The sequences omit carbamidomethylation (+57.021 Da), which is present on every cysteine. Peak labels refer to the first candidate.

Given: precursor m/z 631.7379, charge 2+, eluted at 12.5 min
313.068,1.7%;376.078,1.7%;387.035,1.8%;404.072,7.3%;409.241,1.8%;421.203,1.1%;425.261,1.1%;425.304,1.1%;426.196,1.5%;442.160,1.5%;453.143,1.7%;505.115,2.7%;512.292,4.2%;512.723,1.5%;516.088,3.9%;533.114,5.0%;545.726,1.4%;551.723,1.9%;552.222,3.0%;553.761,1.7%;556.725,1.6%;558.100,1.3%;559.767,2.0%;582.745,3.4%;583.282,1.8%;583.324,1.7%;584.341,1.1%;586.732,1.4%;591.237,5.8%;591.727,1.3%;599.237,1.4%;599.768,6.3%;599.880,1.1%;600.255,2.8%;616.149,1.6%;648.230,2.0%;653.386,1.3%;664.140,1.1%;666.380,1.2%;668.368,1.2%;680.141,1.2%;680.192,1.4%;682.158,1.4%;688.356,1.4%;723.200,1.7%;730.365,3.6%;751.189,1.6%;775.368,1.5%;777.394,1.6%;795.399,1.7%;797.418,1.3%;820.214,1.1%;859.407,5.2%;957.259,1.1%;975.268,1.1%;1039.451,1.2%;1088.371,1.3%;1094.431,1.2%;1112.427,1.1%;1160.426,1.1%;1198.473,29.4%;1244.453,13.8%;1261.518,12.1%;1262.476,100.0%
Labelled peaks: y3 at 425.261 | y4 at 512.292 | y5 at 583.324 | y6 at 730.365 | y7 at 859.407 | y8²⁺ at 551.723 | b2 at 404.072 | b3 at 533.114 | b4 at 680.141 | b5 at 751.189 | b7 at 975.268 | b8 at 1088.371 | y7-H2O²⁺ at 421.203 | b4-CH4SO at 616.149 | b6-H2O at 820.214 | b7-H2O at 957.259 | a2 at 376.078 | a3 at 505.115 | prec-H3PO4²⁺ at 582.745
Candidates, best first:
- CY(+79.97)EM(+15.99)ASHLR | almost certain, 99%
PTMs: phosphorylation on Y2 and oxidation on M4
Molecular formula: C48H76N15O19PS2
Precursor error: -0.7 ppm
Matched intensity: 17%
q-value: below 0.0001
Protein: Profilin-1 (PFN1, P07737)
Protein positions: 128-136
Taxon: Homo sapiens
Neutral mass: 1261.461 Da

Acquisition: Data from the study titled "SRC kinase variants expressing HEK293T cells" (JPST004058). Origin (species): Homo sapiens. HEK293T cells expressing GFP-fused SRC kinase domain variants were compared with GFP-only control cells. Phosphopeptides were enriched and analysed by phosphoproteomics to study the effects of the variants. Conditions of this sample: strain: HEK293T; material: cell lysate; extract: TiO2 phosphopeptide enrichment. Cleavage enzyme: trypsin.